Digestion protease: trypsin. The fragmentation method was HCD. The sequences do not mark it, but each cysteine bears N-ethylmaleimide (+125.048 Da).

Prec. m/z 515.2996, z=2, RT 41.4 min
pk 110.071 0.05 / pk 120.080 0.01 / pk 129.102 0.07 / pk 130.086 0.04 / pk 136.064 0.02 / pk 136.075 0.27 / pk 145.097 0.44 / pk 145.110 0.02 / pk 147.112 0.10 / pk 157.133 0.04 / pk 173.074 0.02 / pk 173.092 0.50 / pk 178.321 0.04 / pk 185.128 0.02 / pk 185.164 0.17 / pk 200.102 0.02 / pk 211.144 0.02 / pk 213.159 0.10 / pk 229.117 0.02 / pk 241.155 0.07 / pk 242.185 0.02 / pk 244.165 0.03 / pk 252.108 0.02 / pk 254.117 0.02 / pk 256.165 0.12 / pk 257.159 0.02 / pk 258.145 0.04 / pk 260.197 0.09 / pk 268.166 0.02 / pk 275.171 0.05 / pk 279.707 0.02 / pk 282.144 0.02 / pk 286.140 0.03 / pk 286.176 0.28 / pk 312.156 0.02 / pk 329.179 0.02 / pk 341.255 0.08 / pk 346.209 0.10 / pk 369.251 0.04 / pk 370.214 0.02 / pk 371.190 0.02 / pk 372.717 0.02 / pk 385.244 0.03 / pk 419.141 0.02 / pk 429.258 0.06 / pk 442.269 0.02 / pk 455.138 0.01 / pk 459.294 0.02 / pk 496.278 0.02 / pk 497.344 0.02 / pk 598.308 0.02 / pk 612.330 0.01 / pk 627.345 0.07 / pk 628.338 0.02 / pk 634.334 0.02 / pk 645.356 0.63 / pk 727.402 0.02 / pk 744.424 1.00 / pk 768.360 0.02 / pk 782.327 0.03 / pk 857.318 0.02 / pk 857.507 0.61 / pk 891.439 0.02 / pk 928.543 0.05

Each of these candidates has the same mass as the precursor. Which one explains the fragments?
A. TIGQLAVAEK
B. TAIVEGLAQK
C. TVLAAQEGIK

Option: B; peptide: TAIVEGLAQK.

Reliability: very strong, 99%
Marked peaks: 147.11 (y1) | 275.17 (y2) | 346.21 (y3) | 459.29 (y4) | 645.36 (y6) | 744.42 (y7) | 372.72 (y7++) | 857.51 (y8) | 429.26 (y8++) | 928.54 (y9) | 173.09 (b2) | 286.18 (b3) | 385.24 (b4) | 129.10 (y1-H2O) | 130.09 (y1-NH3) | 257.16 (y2-H2O) | 258.15 (y2-NH3) | 329.18 (y3-NH3) | 442.27 (y4-NH3) | 627.35 (y6-H2O) | 727.40 (y7-NH3) | 268.17 (b3-H2O) | 496.28 (b5-H2O) | 145.10 (a2) | 157.13 (internal AI-CO) | 185.13 (internal AI) | 185.16 (internal IV-CO) | 200.10 (internal AQ) | 213.16 (internal IV) | 229.12 (internal VE) | 286.14 (internal VEG) | 371.19 (internal EGLA)